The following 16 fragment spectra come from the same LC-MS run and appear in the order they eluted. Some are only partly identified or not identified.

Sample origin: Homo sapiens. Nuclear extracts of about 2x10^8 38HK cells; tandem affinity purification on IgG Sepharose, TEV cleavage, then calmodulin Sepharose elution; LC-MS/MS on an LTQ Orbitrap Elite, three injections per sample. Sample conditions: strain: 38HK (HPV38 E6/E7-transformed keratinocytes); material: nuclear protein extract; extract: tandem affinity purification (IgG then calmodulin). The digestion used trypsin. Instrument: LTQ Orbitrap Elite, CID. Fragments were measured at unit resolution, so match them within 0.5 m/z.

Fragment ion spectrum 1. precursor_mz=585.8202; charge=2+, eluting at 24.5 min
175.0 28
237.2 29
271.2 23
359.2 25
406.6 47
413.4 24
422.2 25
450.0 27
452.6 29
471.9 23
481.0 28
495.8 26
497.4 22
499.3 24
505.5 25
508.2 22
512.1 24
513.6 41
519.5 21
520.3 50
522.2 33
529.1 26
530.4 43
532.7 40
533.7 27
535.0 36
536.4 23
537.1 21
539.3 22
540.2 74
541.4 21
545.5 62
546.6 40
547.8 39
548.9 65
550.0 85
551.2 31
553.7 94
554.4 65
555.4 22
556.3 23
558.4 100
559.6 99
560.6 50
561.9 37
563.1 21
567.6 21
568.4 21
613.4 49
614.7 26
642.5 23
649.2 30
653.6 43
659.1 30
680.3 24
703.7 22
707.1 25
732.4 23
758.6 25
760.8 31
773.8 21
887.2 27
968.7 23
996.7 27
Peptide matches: unassigned

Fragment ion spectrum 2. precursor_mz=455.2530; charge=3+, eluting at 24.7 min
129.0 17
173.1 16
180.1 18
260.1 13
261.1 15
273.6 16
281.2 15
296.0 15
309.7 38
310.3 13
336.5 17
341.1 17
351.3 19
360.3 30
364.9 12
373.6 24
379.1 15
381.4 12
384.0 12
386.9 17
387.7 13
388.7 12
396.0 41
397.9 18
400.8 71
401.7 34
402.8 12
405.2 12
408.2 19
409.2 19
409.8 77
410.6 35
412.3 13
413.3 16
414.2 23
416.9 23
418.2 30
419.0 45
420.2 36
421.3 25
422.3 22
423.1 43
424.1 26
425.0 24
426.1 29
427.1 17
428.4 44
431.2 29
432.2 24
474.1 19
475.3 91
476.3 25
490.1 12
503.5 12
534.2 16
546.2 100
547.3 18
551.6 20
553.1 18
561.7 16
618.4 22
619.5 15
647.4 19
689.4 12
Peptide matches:
1. KPH[Carbamidomethyl]VVTVAGENR, 50%
2. [Carbamidomethyl]-KPHVVTVAGENR, 15%
3. K[Carbamidomethyl]PHVVTVAGENR, 5%
Positional isomers that this scan does not fully resolve.
Fragment assignments, taking the likeliest candidate: y3 418.2; y4 475.3; y5 546.2; y7++ 373.6; y8++ 423.1; b5++ 309.7; b6++ 360.3; b7++ 409.8; b9++ 474.1; b5 or y11++ 618.4; y4 M+1 476.3; y5 M+1 547.3

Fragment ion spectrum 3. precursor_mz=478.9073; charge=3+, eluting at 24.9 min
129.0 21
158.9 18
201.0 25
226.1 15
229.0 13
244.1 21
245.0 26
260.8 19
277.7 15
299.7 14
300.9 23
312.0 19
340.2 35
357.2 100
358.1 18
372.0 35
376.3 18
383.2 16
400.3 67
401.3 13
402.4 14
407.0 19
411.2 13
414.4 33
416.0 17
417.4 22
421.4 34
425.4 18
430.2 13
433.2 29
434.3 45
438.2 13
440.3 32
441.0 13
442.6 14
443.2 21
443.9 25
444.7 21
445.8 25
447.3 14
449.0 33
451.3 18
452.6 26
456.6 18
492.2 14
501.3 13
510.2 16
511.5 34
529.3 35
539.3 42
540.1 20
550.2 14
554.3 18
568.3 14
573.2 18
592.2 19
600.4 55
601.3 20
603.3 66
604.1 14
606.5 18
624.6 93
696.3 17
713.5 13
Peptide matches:
1. RQQ[Deamidated]PGPSEHIER, 45%
2. RQ[Deamidated]QPGPSEHIER, 40%
Positional isomers that this scan does not fully resolve.
Protein match: Vasodilator-stimulated phosphoprotein (VASP, P50552)
Fragment assignments, taking the likeliest candidate: y3 417.4; y4 554.3; y7++ 434.3; b3 414.4; b5 568.3; y9++ or b4 511.5

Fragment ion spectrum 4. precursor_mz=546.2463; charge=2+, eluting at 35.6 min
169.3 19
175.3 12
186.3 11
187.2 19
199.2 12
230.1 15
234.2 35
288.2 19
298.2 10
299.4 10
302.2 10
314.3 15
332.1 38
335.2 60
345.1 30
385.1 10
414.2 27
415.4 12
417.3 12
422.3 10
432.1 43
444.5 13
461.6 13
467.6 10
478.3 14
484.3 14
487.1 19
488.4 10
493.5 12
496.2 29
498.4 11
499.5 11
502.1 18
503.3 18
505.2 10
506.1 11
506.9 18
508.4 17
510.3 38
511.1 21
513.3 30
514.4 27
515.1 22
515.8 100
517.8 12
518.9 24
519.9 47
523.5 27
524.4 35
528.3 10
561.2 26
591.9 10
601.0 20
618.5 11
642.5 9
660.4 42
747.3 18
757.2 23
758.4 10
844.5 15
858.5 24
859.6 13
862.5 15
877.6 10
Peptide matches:
1. [Carbamyl]-GEDSEPVTSK, 90%
Elemental formula: C43H70N12O21 | Protein match: Protein enabled homolog (ENAH, Q8N8S7) | Residues the ladder does not order: P6-V7, S9-K10
Fragment assignments: y2 234.2; y3 335.2; y6 660.4; y7 747.3; y8 862.5; y9++ 496.2; b2 230.1; b3 345.1; b4 432.1; b5 561.2; b7 757.2; y4-NH3 417.3; b4-H2O 414.2; b7 M+1 758.4

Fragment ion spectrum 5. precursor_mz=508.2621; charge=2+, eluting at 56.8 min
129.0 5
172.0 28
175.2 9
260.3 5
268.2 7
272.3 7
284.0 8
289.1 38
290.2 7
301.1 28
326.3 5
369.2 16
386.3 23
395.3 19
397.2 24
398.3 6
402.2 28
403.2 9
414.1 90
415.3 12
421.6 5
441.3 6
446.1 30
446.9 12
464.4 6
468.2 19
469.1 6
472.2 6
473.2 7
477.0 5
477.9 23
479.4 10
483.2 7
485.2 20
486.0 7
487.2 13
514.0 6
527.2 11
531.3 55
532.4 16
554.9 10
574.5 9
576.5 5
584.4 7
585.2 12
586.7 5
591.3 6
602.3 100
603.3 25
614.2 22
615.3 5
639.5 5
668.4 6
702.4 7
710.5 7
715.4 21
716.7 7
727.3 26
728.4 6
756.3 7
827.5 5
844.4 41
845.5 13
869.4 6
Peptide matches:
1. [Carbamyl]-QEIAEINR, 90%
Elemental formula: C41H70N14O16 | Residues the ladder does not order: none
Fragment assignments: y1 175.2; y2 289.1; y3 402.2; y4 531.3; y5 602.3; y6 715.4; y7 844.4; b1 172.0; b2 301.1; b3 414.1; b4 485.2; b5 614.2; b6 727.3; y5-NH3 585.2; b2-NH3 284.0; b3-NH3 397.2; b4-NH3 468.2; a3 386.3; b3-NH3 M+1 398.3; y3 M+1 403.2; b3 M+1 415.3; b4-NH3 M+1 469.1; y4 M+1 532.4; y5 M+1 603.3; b5 M+1 615.3; b6 M+1 728.4; y7 M+1 845.5

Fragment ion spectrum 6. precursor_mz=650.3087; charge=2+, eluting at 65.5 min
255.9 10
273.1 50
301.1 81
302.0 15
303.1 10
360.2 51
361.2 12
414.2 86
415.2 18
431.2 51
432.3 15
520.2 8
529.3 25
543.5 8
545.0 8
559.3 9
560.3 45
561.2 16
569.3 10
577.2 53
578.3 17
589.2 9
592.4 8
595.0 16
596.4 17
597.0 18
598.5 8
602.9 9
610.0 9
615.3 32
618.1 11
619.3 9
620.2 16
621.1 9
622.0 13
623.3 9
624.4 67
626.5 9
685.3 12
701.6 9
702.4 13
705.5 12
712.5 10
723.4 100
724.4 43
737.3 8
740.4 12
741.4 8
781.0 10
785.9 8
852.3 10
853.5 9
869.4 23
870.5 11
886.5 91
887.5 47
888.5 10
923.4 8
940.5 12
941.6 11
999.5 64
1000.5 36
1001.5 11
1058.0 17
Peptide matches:
1. [Carbamidomethyl]-GWLYYEAGQR, 60%
Fragment assignments: y3 360.2; y4 431.2; y5 560.3; y6 723.4; y7 886.5; y8 999.5; b2 301.1; b3 414.2; b4 577.2; b5 740.4; b6 869.4; b7 940.5; b4-H2O 559.3; b7-NH3 923.4; a2 273.1; y3 M+1 361.2; b3 M+1 415.2; y4 M+1 432.3; y5 M+1 561.2; b4 M+1 578.3; y6 M+1 724.4; b6 M+1 870.5; y7 M+1 887.5; y8 M+1 1000.5

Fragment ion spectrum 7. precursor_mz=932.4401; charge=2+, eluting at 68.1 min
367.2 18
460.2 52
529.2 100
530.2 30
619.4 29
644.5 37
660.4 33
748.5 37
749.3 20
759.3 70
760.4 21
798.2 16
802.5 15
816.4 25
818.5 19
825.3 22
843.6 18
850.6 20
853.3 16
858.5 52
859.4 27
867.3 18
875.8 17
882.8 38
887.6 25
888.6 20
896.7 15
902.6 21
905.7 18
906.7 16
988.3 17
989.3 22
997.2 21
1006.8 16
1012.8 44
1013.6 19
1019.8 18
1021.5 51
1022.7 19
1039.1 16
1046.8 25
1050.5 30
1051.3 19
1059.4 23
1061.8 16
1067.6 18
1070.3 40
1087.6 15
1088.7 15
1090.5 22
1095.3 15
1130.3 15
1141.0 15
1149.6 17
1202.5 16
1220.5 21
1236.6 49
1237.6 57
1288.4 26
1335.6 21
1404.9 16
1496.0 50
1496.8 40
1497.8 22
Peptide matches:
1. VEGN[Deamidated]NLSQYVDDPVTGR, 50%
2. VEGNN[Deamidated]LSQYVDDPVTGR, 45%
Positional isomers that this scan does not fully resolve.
Protein match: Tumor protein p73 (TP73, O15350)
Fragment assignments, taking the likeliest candidate: y5 529.2; y6 644.5; y7 759.3; y8 858.5; y9 1021.5; y10 1149.6; y11 1236.6; y15++ 818.5; y16++ 882.8; b8 843.6; b11 1220.5; b12 1335.6; b8-H2O 825.3; b9-NH3 989.3; b10-H2O 1087.6; b11-H2O 1202.5; y5 M+1 530.2; y7 M+1 760.4; y8 M+1 859.4

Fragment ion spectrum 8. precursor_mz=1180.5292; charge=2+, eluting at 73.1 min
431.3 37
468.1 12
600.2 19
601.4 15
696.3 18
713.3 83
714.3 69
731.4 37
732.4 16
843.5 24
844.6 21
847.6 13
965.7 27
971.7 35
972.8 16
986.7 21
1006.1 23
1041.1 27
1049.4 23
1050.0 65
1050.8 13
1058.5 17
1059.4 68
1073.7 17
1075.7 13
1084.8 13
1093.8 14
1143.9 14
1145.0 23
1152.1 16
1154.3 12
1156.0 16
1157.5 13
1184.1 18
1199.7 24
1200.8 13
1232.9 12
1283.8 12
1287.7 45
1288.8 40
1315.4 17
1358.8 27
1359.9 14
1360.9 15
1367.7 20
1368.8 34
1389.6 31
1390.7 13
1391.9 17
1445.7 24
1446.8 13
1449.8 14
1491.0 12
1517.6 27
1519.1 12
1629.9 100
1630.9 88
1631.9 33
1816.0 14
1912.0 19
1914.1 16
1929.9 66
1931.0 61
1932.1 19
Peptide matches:
1. EN[Deamidated]GSDNLPSSAGSGDKPLSDPAPF, 80%
Fragment assignments: y4 431.3; y8 843.5; y9 971.7; y11 1143.9; y13 1287.7; y14 1358.8; y15 1445.7; y17 1629.9; y20++ 986.7; y22++ 1058.5; b7 731.4; b11 1073.7; b15 1389.6; b16 1517.6; b20 1929.9; b20++ 965.7; b6-H2O 600.2; b7-H2O 713.3; b13-H2O 1199.7; b20-H2O 1912.0; b7 M+1 732.4; y9 M+1 972.8; b13-H2O M+1 1200.8; y13 M+1 1288.8; y14 M+1 1359.9; b15 M+1 1390.7; y15 M+1 1446.8; y17 M+1 1630.9; b20 M+1 1931.0

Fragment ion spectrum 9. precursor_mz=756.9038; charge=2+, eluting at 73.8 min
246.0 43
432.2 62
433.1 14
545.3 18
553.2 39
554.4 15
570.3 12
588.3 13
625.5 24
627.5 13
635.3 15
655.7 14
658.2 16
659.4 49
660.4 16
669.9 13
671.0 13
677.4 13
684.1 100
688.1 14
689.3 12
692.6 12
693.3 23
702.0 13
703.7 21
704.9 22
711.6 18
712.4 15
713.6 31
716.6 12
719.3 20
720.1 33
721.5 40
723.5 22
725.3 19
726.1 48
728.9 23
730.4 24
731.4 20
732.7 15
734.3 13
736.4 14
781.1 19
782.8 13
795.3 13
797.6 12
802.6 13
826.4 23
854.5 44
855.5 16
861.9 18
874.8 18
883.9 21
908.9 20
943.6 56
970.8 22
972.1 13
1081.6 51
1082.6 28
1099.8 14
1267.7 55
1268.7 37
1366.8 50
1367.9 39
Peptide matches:
1. QQLREAQAELAQK, 60%
Fragment assignments: y5 588.3; y6 659.4; b7 854.5; b12 1366.8; y5-H2O 570.3; b12++ or y12-H2O++ 684.1; y6 M+1 660.4; b7 M+1 855.5; b12 M+1 1367.9

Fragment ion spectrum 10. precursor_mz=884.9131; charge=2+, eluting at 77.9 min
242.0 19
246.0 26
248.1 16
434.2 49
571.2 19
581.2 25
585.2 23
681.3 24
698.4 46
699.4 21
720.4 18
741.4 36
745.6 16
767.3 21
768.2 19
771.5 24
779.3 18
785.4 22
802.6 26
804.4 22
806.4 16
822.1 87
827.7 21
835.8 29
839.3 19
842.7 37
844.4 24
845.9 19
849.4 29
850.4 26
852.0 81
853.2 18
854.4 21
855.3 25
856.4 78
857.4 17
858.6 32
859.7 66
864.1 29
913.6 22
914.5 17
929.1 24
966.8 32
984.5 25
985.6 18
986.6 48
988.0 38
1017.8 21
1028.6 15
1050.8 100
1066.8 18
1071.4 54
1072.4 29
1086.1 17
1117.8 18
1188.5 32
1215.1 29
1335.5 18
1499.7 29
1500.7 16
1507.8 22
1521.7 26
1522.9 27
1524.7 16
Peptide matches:
1. [Carbamidomethyl]-LVAEDLSQDC[Carbamidomethyl]FWTK, 70%
Fragment assignments: y2 248.1; y3 434.2; y4 581.2; y5 741.4; y6 856.4; y7 984.5; y8 1071.4; y12 1499.7; b5 585.2; b6 698.4; b7 785.4; b8 913.6; b9 1028.6; b10 1188.5; b11 1335.5; b12 1521.7; y6-NH3 839.3; b7-H2O 767.3; a2 242.0; b6 M+1 699.4; y6 M+1 857.4; b8 M+1 914.5; y7 M+1 985.6; y8 M+1 1072.4; y12 M+1 1500.7

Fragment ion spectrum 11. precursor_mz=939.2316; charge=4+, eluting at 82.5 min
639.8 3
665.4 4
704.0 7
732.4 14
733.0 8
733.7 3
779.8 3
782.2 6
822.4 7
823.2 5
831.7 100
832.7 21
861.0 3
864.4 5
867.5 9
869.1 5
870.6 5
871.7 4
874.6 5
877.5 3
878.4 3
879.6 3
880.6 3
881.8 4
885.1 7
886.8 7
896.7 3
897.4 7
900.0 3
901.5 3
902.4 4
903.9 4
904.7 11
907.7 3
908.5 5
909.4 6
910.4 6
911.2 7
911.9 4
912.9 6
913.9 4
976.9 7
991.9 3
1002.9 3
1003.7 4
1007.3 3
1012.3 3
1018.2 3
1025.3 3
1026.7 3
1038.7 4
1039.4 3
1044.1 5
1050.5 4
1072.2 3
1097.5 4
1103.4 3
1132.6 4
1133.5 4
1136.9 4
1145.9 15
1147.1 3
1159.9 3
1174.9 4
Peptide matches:
1. ILTVEDHYYEGGIGEAVSSAVVGEPGITVTHLAVN[Deamidated]R, 35%
2. ILTVEDHYYEGGIGEAVSSAVVGEPGITVTHLAVNR as its M+1 isotope, 20%
Deamidation and a 13C precursor both add about 1 Da.
Fragment assignments, taking the likeliest candidate: y17++ 867.5; b22++ 1145.9

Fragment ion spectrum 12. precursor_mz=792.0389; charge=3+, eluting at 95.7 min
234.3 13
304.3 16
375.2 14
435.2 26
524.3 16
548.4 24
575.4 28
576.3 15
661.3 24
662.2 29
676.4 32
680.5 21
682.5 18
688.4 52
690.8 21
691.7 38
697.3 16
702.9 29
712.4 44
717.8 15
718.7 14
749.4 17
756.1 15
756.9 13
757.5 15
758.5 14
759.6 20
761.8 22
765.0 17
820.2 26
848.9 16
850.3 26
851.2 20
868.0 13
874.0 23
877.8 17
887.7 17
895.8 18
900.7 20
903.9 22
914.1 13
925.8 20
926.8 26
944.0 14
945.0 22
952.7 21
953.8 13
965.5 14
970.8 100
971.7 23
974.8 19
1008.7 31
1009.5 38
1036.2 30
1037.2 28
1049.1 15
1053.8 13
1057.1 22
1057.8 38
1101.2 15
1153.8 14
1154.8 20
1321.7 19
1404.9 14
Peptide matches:
1. [Carbamidomethyl]-GFFDPNTEENLTYLQLMER, 70%
Fragment assignments: y2 304.3; y3 435.2; y4 548.4; y5 676.4; y7 952.7; y8 1053.8; y14++ 877.8; y17++ 1057.1; b4 524.3; b8 965.5; b11 1321.7; b11++ 661.3; b14++ 850.3; b15++ 914.1; b16++ 970.8; b17++ 1036.2; b12-H2O++ 702.9; a2 234.3; y7 M+1 953.8

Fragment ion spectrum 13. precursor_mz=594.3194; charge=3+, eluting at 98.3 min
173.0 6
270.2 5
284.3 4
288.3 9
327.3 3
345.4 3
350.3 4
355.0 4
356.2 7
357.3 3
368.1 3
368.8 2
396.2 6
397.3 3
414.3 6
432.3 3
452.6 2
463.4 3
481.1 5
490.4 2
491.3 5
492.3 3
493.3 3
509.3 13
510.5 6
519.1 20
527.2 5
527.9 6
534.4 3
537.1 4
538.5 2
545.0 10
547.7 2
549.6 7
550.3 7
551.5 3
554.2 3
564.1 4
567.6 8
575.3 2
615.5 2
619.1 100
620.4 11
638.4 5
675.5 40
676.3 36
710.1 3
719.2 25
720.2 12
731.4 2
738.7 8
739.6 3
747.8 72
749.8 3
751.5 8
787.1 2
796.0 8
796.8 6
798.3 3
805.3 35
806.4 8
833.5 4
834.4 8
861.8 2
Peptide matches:
1. N[Deamidated]GDGSLSIGEVLQLLHK, 98%
Elemental formula: C77H129N21O27 | Protein match: 1-phosphatidylinositol 4,5-bisphosphate phosphodiesterase eta-2 (PLCH2, O75038) | Residues the ladder does not order: N1-G2, S7-I8, E10-V11, Q13-L15, H16-K17
Fragment assignments: y2 284.3; y5 638.4; y6 751.5; y8++ 490.4; y9++ 519.1; y11++ 619.1; y12++ 675.5; y13++ 719.2; y14++ 747.8; y15++ 805.3; b2 173.0; b3 288.3; b5 432.3; y5-H2O 620.4; y14-H2O++ 738.7; y15-H2O++ 796.0; b3-H2O 270.2

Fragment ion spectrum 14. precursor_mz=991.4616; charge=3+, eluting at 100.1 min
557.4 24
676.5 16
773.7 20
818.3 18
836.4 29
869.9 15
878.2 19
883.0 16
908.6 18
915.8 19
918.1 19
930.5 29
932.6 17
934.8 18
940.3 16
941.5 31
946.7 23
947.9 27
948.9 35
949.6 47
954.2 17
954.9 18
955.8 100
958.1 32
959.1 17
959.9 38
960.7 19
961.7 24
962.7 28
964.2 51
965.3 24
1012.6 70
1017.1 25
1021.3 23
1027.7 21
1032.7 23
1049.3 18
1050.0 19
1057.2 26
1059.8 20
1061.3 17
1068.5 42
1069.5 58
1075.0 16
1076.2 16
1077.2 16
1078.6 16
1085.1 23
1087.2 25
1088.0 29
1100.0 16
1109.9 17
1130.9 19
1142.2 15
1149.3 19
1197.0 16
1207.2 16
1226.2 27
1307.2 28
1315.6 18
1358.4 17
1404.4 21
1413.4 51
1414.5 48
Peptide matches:
1. TSSFTFQNPYSDEIEYIIC[Carbamidomethyl]TNTNVK as its M+1 isotope, 55%
Fragment assignments: y6 676.5; y7 836.4; y8 949.6; y18++ 1087.2; b16++ 955.8; b18++ 1068.5; b24++ 1413.4; y5-H2O 557.4; y7-H2O 818.3; b24-H2O++ 1404.4

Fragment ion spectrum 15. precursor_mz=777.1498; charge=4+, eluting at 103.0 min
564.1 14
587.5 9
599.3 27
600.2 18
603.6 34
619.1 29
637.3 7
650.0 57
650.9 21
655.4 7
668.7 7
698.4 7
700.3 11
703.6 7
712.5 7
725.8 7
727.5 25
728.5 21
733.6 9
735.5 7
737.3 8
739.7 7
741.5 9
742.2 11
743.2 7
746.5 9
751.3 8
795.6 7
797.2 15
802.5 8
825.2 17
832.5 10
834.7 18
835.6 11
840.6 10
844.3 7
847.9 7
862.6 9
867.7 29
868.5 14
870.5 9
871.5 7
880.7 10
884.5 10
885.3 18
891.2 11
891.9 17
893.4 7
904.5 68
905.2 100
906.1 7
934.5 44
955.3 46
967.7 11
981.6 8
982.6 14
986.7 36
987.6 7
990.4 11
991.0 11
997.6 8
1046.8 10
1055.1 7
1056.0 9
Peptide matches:
1. MGVEAVIALLEATPDTPAC[Carbamidomethyl]VVSLN[Deamidated]GNHAVR, 30%
2. MGVEAVIALLEATPDTPAC[Carbamidomethyl]VVSLNGN[Deamidated]HAVR, 10%
Positional isomers that this scan does not fully resolve.
Fragment assignments, taking the likeliest candidate: y17++ 904.5; y17+++ 603.6; y18++ 955.3; y19++ 990.4; y20++ 1055.1; b6 587.5; b7 700.3; b9 884.5; b10 997.6; b13++ 650.0

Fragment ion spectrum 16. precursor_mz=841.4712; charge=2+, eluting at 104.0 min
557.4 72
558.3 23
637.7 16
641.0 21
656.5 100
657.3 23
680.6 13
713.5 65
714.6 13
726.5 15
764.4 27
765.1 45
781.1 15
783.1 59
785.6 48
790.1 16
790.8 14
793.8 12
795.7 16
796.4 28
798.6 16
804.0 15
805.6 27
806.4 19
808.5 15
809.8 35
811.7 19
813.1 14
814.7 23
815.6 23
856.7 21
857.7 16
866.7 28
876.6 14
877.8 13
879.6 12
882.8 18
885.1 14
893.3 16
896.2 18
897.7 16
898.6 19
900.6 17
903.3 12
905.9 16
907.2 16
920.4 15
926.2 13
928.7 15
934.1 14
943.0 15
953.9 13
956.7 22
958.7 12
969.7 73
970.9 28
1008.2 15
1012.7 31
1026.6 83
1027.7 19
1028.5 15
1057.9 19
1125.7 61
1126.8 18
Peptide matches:
1. EALAQTVLAEVPTQLV, 80%
Fragment assignments: y5 557.4; y6 656.5; y7 785.6; y8 856.7; y9 969.7; b7 713.5; b9 897.7; b10 1026.6; b11 1125.7; b8-H2O 808.5; y5 M+1 558.3; y6 M+1 657.3; b7 M+1 714.6; b10 M+1 1027.7; b11 M+1 1126.8